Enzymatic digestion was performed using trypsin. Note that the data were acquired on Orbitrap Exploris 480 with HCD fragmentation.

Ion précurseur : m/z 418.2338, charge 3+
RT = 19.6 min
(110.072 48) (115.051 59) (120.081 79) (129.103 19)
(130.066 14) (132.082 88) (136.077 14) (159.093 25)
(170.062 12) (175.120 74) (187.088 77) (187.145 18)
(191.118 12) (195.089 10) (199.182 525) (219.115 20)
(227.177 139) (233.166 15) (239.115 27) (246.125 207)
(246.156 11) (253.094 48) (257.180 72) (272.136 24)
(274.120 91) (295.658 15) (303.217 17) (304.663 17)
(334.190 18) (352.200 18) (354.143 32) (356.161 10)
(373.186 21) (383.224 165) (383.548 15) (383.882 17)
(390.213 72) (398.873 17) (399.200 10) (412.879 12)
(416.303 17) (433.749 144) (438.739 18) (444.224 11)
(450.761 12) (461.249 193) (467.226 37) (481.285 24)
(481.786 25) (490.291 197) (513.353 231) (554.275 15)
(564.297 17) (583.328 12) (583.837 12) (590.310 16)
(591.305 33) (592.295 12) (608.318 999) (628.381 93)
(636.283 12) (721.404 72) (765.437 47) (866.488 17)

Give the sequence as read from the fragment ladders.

Taking the precursor at m/z 418.2338 with its charge of 3+, we get a neutral mass of 1251.680 Da.

From a start of water plus a proton (19.018), the y ions read from the C-terminal end:
y1 175.120: +156.102 = R
y2 303.217: +128.097 = K
y3 416.303: +113.086 = L/I
y4 513.353: +97.050 = P
y5 628.381: +115.028 = D
y6 765.437: +137.056 = H
y7 866.488: +101.051 = T
Whole peptide (MH+) minus the last y ion: 386.20 = an open gap

That gives [386.20]THDPLKR; these steps do not settle the rest. I and L are not distinguished.

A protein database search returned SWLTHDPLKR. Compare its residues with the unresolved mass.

SWL accounts for the 386.20 gap (calc. 386.195).
Peptide mass: 1251.672 Da (calculated).

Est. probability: 0.99
Assignments: 110.072: Imm-H, 159.093: Imm-W, 175.120: y1, 246.125: a2, 257.180: y4++, 274.120: b2, 303.217: y2, 334.190: internal LTH-H2O, 352.200: internal LTH, 354.143: internal THD, 383.224: y6++, 416.303: y3, 433.749: y7++, 467.226: internal LTHD, 481.285: y8-H2O++, 481.786: y8-H2O++ 13C, 490.291: y8++, 513.353: y4, 583.328: y9++, 628.381: y5, 765.437: y6, 866.488: y7